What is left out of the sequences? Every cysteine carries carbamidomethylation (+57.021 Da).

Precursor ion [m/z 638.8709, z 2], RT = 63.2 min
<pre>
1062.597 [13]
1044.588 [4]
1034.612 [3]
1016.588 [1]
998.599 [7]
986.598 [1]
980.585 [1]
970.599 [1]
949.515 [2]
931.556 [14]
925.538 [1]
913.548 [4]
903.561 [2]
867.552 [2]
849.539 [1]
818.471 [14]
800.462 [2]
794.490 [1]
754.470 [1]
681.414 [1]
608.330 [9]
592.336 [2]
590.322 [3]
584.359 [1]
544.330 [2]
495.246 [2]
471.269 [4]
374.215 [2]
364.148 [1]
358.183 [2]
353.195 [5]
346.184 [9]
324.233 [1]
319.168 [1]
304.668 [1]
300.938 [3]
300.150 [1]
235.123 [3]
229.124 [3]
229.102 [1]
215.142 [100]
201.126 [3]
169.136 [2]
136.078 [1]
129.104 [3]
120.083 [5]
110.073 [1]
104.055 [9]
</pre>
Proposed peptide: HPM[Oxidation]ILPIIMPV (0.99)
PTMs: oxidation on M3
Chemical formula: C60H101N13O13S2
Intensity explained: 85%
Bonds covered: 7 of 10
Observed mass: 1275.727 Da
Residues whose order the peaks leave open: H1-P2, M3-I4, P10-V11
Matched peaks:
y(2)+	215.142
b(8)+	931.556
b(7)+	818.471
b(9)+	1062.597
b(5)+	608.330
y(3)+	346.184
immonium M	104.055
b(9)-CH4SO+	998.599
b(6)++	353.195
int PM[Oxidation]IL	471.269
b(8)-H2O+	913.548
b(9)-H2O+	1044.588
b(2)+	235.123
b(5)-H2O+	590.322
b(8)-CH4SO+	867.552
b(7)-H2O+	800.462
a(8)+	903.561
b(4)+	495.246
int PM[Oxidation]I	358.183
b(5)-CH4SO+	544.330
int M[Oxidation]IL	374.215
int ILP	324.233
b(3)-H2O+	364.148
int PM[Oxidation]ILPI	681.414
int MP	229.102
b(5)++	304.668
b(7)-CH4SO+	754.470
immonium H	110.073

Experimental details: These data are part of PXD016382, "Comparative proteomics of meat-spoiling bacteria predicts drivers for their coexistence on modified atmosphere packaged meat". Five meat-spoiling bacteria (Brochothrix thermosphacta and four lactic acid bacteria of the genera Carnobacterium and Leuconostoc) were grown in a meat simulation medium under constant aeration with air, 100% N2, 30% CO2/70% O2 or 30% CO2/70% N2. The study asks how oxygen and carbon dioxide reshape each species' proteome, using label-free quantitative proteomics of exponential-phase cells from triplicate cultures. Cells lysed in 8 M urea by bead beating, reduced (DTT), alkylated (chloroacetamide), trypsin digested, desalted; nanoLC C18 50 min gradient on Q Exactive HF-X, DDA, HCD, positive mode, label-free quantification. Sample conditions: material: bacterial cells; medium: meat simulation medium; time: exponential growth phase. The protease here was trypsin. Acquisition: HCD on Q Exactive HF-X.